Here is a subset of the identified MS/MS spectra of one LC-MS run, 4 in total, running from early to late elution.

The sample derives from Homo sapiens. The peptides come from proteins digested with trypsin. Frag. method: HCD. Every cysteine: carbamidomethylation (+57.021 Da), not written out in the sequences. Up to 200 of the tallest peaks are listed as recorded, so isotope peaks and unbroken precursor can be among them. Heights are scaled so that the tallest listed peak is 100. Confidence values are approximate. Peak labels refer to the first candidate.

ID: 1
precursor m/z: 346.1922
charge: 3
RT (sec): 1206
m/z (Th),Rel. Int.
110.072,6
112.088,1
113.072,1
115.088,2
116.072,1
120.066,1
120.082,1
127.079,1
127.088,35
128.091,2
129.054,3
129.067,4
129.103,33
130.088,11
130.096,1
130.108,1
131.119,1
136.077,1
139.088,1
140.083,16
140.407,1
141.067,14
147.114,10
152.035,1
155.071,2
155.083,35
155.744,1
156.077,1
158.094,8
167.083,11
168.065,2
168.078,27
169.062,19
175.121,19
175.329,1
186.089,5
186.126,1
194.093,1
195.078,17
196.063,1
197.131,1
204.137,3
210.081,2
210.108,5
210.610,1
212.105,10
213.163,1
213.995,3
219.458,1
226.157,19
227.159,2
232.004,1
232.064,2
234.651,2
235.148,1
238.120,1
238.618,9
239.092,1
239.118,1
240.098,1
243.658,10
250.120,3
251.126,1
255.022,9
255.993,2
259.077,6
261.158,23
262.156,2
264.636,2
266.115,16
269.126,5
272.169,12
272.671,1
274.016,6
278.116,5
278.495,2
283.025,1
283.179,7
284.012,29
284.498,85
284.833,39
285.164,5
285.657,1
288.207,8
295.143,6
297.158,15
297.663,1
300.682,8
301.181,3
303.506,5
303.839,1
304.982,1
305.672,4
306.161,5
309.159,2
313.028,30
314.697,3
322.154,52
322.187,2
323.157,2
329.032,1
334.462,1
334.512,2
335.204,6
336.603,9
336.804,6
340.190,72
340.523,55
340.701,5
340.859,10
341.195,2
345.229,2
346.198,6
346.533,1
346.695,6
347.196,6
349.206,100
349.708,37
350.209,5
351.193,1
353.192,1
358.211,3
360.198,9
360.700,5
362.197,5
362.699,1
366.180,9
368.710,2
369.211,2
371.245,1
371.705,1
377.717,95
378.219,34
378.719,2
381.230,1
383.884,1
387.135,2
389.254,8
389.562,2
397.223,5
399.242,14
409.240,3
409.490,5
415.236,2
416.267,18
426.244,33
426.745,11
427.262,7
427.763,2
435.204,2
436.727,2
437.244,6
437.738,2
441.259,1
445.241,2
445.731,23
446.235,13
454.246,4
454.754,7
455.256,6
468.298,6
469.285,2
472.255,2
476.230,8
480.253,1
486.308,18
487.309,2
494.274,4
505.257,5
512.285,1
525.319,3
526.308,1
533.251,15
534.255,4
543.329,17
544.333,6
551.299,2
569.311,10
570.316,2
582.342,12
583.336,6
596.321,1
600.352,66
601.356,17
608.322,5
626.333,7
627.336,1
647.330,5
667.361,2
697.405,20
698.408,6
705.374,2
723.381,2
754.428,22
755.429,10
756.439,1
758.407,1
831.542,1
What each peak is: 147.114 = y1, 204.137 = y2, 261.158 = y3, 389.254 = y4, 486.308 = y5, 243.658 = y5++, 543.329 = y6, 272.169 = y6++, 600.352 = y7, 300.682 = y7++, 697.405 = y8, 349.206 = y8++, 754.428 = y9, 377.717 = y9++, 426.244 = y10++, 284.498 = y10+++, 454.754 = y11++, 303.506 = y11+++, 186.089 = b2, 445.731 = b11++, 129.103 = y1-H2O, 130.088 = y1-NH3, 186.126 = y2-H2O, 371.245 = y4-H2O, 469.285 = y5-NH3, 235.148 = y5-NH3++, 526.308 = y6-NH3, 168.078 = b2-H2O, 169.062 = b2-NH3, 266.115 = b3-NH3, 322.154 = b4-H2O, 476.230 = b6-H2O, 533.251 = b7-H2O, 758.407 = b9-H2O, 436.727 = b11-H2O++, 158.094 = a2, 340.190 = prec-H2O+++, 127.088 = int. GP-CO, 155.083 = int. GP, 212.105 = int. GPG, 226.157 = int. PK, 269.126 = int. GPGG, 283.179 = int. GPK, 309.159 = int. GPGP, 366.180 = int. PGPGG, 494.274 = int. PGGPKG, 128.091 = int. GP-CO M+1, 130.108 = y1-H2O M+1, 227.159 = int. PK M+1, 272.671 = y6++ M+1, 284.833 = y10+++ M+1, 301.181 = y7++ M+1, 303.839 = y11+++ M+1, 323.157 = b4-H2O M+1, 340.523 = prec-H2O+++ M+1, 340.859 = prec-H2O+++ M+2, 341.195 = prec-H2O+++ M+3, 349.708 = y8++ M+1, 350.209 = y8++ M+2, 378.219 = y9++ M+1, 378.719 = y9++ M+2, 426.745 = y10++ M+1, 446.235 = b11++ M+1, 455.256 = y11++ M+1, 487.309 = y5 M+1, 534.255 = b7-H2O M+1, 544.333 = y6 M+1, 601.356 = y7 M+1, 698.408 = y8 M+1, 755.429 = y9 M+1
Top hit: QGPGPGGPKGGK - 99%
Cleavages seen: 11 of 11
Neutral mass: 1035.555 Da

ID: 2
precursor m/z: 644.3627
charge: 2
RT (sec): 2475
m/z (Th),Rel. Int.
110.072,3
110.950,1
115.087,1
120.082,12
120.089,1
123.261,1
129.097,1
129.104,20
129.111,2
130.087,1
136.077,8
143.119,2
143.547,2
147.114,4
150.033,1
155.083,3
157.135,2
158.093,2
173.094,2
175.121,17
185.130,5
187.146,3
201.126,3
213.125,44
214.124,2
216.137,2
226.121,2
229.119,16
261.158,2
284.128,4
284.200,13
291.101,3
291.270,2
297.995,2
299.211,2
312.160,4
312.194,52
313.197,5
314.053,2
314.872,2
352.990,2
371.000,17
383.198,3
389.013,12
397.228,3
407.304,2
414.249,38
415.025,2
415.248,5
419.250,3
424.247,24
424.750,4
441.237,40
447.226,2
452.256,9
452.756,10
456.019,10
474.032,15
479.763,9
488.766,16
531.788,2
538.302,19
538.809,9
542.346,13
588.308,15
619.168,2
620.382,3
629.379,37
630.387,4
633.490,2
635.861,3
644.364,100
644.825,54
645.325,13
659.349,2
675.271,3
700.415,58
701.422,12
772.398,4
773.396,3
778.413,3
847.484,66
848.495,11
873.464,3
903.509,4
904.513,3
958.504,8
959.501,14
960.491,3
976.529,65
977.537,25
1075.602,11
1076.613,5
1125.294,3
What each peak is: 175.121 = y1, 414.249 = y4, 542.346 = y5, 629.379 = y6, 700.415 = y7, 847.484 = y8, 424.247 = y8++, 976.529 = y9, 488.766 = y9++, 1075.602 = y10, 538.302 = y10++, 213.125 = b2, 312.194 = b3, 441.237 = b4, 588.308 = b5, 659.349 = b6, 158.093 = y1-NH3, 959.501 = y9-NH3, 479.763 = y9-H2O++, 185.130 = a2, 284.200 = a3, 644.364 = prec++, 201.126 = int. VE-CO, 216.137 = int. SK, 229.119 = int. VE, 447.226 = int. VEFA, 120.082 = F immonium, 313.197 = b3 M+1, 424.750 = y8++ M+1, 538.809 = y10++ M+1, 630.387 = y6 M+1, 701.422 = y7 M+1, 848.495 = y8 M+1, 977.537 = y9 M+1, 1076.613 = y10 M+1
Top hit: [Acetyl]-GIVEFASKPAAR - 99%
Cleavages seen: 8 of 11
Neutral mass: 1286.711 Da

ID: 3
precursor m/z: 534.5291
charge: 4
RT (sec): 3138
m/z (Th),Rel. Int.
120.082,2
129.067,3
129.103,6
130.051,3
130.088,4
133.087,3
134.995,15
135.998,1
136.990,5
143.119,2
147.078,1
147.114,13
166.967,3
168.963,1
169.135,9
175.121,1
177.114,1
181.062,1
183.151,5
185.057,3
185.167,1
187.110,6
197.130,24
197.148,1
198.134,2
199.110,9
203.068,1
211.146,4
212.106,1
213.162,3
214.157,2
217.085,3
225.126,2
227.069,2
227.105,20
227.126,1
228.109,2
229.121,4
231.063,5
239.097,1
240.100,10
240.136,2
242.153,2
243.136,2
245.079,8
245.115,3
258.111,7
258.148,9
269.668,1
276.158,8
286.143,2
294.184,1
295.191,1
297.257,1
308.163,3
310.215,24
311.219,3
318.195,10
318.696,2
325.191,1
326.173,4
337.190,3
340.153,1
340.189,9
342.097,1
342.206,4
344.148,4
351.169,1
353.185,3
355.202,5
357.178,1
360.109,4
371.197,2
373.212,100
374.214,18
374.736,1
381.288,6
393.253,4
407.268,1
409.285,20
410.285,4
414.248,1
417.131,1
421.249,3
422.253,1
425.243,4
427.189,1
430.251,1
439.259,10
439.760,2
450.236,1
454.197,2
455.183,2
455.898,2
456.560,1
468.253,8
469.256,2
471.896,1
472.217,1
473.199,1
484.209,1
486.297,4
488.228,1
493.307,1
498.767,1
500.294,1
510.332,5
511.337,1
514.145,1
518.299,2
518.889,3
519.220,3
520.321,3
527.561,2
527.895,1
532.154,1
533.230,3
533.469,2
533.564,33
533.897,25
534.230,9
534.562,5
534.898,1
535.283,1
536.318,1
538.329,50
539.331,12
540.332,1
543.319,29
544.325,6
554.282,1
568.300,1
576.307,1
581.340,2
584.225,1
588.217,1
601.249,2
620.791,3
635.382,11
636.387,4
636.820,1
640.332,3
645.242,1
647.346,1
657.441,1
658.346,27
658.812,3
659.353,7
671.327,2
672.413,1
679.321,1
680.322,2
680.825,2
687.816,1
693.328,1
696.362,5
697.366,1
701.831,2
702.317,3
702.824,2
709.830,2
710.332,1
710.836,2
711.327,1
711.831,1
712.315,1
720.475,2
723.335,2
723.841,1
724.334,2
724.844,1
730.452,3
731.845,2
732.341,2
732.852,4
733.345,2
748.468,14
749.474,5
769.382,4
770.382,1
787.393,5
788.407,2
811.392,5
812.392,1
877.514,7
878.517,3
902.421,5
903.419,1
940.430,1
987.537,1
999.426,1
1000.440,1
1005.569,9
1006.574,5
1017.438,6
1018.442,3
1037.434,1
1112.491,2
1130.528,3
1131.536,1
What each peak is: 147.114 = y1, 276.158 = y2, 373.212 = y3, 187.110 = y3++, 486.297 = y4, 543.319 = y5, 658.346 = y6, 787.393 = y7, 902.421 = y8, 1017.438 = y9, 1130.528 = y10, 197.130 = b2, 310.215 = b3, 409.285 = b4, 538.329 = b5, 635.382 = b6, 748.468 = b7, 877.514 = b8, 1005.569 = b9, 129.103 = y1-H2O, 130.088 = y1-NH3, 258.148 = y2-H2O, 355.202 = y3-H2O, 640.332 = y6-H2O, 769.382 = y7-H2O, 620.791 = y11-H2O++, 520.321 = b5-H2O, 730.452 = b7-H2O, 169.135 = a2, 381.288 = a4, 510.332 = a5, 720.475 = a7, 183.151 = int. PL-CO, 185.167 = int. VI-CO, 199.110 = int. EP-CO, 203.068 = int. DD-CO, 211.146 = int. PL, 213.162 = int. VI, 214.157 = int. QL-CO, 217.085 = int. DE-CO, 225.126 = int. LE-H2O, 227.069 = int. DE-H2O, 227.105 = int. EP, 229.121 = int. VE, 231.063 = int. DD, 240.100 = int. EQ-H2O, 242.153 = int. QL, 243.136 = int. LE, 245.079 = int. DE, 258.111 = int. EQ, 286.143 = int. DGL, 308.163 = int. VEP-H2O, 326.173 = int. VEP, 340.189 = int. EPL, 342.097 = int. DDE-H2O, 342.206 = int. IVE, 344.148 = int. LDD, 353.185 = int. LEQ-H2O, 357.178 = int. QLD, 360.109 = int. DDE, 371.197 = int. LEQ, 417.131 = int. DEDG, 439.259 = int. IVEP, 468.253 = int. PLEQ, 696.362 = int. PLEQLD, 198.134 = b2 M+1, 228.109 = int. EP M+1, 311.219 = b3 M+1, 374.214 = y3 M+1, 410.285 = b4 M+1, 469.256 = int. PLEQ M+1, 511.337 = a5 M+1, 539.331 = b5 M+1, 540.332 = b5 M+2, 544.325 = y5 M+1, 636.387 = b6 M+1, 659.353 = y6 M+1, 697.366 = int. PLEQLD M+1, 749.474 = b7 M+1, 770.382 = y7-H2O M+1, 878.517 = b8 M+1, 903.419 = y8 M+1, 1006.574 = b9 M+1, 1018.442 = y9 M+1, 1131.536 = y10 M+1
Top hit: PVIVEPLEQLDDEDGLPEK - 99%
Cleavages seen: 17 of 18
Neutral mass: 2134.087 Da

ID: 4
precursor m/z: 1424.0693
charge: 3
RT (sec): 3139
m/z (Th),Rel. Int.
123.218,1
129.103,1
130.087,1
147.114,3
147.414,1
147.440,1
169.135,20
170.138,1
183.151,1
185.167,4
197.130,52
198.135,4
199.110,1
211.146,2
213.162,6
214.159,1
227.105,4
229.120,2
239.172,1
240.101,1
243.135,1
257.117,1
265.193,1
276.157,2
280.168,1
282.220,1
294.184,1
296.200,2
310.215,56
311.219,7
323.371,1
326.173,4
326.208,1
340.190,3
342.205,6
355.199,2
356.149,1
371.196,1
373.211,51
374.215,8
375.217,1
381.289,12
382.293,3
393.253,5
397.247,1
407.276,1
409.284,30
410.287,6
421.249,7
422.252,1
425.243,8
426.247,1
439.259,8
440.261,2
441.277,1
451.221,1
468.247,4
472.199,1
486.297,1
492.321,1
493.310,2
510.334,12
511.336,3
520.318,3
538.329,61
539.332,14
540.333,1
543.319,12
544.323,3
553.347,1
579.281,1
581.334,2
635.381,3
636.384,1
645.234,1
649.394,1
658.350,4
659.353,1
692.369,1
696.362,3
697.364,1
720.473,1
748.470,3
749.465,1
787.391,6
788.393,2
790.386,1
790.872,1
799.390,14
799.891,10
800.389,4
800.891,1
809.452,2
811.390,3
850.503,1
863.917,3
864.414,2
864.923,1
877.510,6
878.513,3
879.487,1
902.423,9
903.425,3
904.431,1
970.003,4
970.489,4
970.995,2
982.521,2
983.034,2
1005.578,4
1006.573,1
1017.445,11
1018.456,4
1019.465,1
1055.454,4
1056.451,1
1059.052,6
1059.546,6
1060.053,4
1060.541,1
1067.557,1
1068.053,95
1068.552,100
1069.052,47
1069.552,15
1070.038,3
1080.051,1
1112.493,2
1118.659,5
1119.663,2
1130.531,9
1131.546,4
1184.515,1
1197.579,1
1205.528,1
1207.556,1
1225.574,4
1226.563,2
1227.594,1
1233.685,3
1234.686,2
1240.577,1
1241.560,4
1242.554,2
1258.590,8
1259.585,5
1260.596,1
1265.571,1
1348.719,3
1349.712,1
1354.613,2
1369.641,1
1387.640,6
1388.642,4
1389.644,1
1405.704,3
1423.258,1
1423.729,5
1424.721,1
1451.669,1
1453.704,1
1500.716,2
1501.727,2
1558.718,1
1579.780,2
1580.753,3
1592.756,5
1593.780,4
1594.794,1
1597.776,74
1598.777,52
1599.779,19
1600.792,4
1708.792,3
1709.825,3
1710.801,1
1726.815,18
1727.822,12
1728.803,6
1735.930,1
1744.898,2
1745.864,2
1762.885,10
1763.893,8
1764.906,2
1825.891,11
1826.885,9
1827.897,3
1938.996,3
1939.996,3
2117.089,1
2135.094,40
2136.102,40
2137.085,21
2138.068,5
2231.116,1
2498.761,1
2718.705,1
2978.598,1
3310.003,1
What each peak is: 147.114 = y1, 276.157 = y2, 373.211 = y3, 486.297 = y4, 543.319 = y5, 658.350 = y6, 787.391 = y7, 902.423 = y8, 1017.445 = y9, 1130.531 = y10, 1258.590 = y11, 1387.640 = y12, 1500.716 = y13, 1597.776 = y14, 799.390 = y14++, 1726.815 = y15, 863.917 = y15++, 1825.891 = y16, 2135.094 = y19, 1068.053 = y19++, 129.103 = y1-H2O, 130.087 = y1-NH3, 355.199 = y3-H2O, 1240.577 = y11-H2O, 1241.560 = y11-NH3, 1580.753 = y14-NH3, 790.386 = y14-H2O++, 790.872 = y14-NH3++, 1708.792 = y15-H2O, 2117.089 = y19-H2O, 1059.052 = y19-H2O++, 214.159 = a2, 169.135 = int. PV-CO, 183.151 = int. PL-CO, 185.167 = int. VI-CO, 197.130 = int. PV, 199.110 = int. TP, 211.146 = int. PL, 213.162 = int. VI, 227.105 = int. EP, 229.120 = int. VE, 243.135 = int. LE, 310.215 = int. PVI, 326.173 = int. VEP, 340.190 = int. EPL, 342.205 = int. IVE, 371.196 = int. LEQ, 409.284 = int. PVIV, 439.259 = int. IVEP, 441.277 = int. VIVE, 468.247 = int. PLEQ, 538.329 = int. PVIVE, 581.334 = int. PLEQL, 635.381 = int. PVIVEP, 696.362 = int. PLEQLD, 170.138 = int. PV-CO M+1, 198.135 = int. PV M+1, 311.219 = int. PVI M+1, 374.215 = y3 M+1, 375.217 = y3 M+2, 410.287 = int. PVIV M+1, 440.261 = int. IVEP M+1, 539.332 = int. PVIVE M+1, 540.333 = int. PVIVE M+2, 544.323 = y5 M+1, 636.384 = int. PVIVEP M+1, 659.353 = y6 M+1, 697.364 = int. PLEQLD M+1, 788.393 = y7 M+1, 799.891 = y14++ M+1, 800.389 = y14++ M+2, 800.891 = y14++ M+3, 864.414 = y15++ M+1, 864.923 = y15++ M+2, 903.425 = y8 M+1, 904.431 = y8 M+2, 1018.456 = y9 M+1, 1019.465 = y9 M+2, 1059.546 = y19-H2O++ M+1, 1060.053 = y19-H2O++ M+2, 1068.552 = y19++ M+1, 1069.052 = y19++ M+2, 1069.552 = y19++ M+3, 1242.554 = y11-NH3 M+1, 1259.585 = y11 M+1, 1260.596 = y11 M+2, 1388.642 = y12 M+1, 1389.644 = y12 M+2, 1501.727 = y13 M+1, 1598.777 = y14 M+1, 1599.779 = y14 M+2, 1600.792 = y14 M+3, 1727.822 = y15 M+1, 1826.885 = y16 M+1, 1827.897 = y16 M+2, 2136.102 = y19 M+1
Top hit: [Acetyl]-KAFERCSEGVFLLTTTPRPVIVEPLEQLDDEDGLPEK - 99%
Cleavages seen: 17 of 36
Neutral mass: 4269.186 Da